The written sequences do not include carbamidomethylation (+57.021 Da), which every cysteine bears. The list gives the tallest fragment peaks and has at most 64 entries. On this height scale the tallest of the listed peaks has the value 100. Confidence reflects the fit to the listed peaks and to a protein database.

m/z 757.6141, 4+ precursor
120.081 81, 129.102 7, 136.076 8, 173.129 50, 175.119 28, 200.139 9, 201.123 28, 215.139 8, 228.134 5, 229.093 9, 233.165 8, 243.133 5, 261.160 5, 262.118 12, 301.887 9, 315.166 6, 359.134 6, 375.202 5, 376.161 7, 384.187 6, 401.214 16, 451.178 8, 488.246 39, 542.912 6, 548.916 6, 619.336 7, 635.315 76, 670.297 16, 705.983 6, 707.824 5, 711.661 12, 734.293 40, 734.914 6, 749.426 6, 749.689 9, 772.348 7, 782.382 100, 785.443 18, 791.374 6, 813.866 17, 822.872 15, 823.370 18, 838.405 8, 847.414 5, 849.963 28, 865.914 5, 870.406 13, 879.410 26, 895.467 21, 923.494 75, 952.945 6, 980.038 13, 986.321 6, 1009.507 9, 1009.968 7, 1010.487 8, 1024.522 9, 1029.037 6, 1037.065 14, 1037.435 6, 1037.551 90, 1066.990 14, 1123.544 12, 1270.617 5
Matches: {"M[+15.9949]M[+15.9949]RPGEPPTKDAAETLFNNLFFSPER": "99%"}
Mods: oxidation on M1 and oxidation on M2; Formula: C133H203N35O42S2; Monoisotopic mass: 3026.4266 Da; Precursor mass error: +0.2 ppm; Bond coverage: 14 of 25; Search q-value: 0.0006
Annotation: 120.081 = imm F; 175.119 = y(1); 200.139 = internal NL-CO; 215.139 = internal TL; 228.134 = internal NL; 229.093 = internal NN; 233.165 = internal LF-CO; 261.160 = internal LF; 262.118 = internal FN; 315.166 = internal KDA; 359.134 = b(6)-NH3^2; 375.202 = internal LFN; 376.161 = internal FNN; 384.187 = y(3)-NH3; 401.214 = y(3); 451.178 = b(3); 488.246 = y(4); 548.916 = b(15)^3; 635.315 = y(5); 670.297 = b(6)-CH4SO; 707.824 = b(13)^2; 711.661 = b(19)^3; 734.293 = b(6); 772.348 = b(14)^2; 782.382 = y(6); 813.866 = b(15)-H2O^2; 822.872 = b(15)^2; 823.370 = b(15)^2 M+1; 870.406 = b(16)-H2O^2; 879.410 = b(16)^2; 895.467 = y(7); 952.945 = b(17)^2; 1009.507 = y(8); 1009.968 = b(18)^2; 1066.990 = b(19)^2; 1123.544 = y(9); 1270.617 = y(10)

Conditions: The digesting enzyme was trypsin. Instrument used: Q Exactive HF.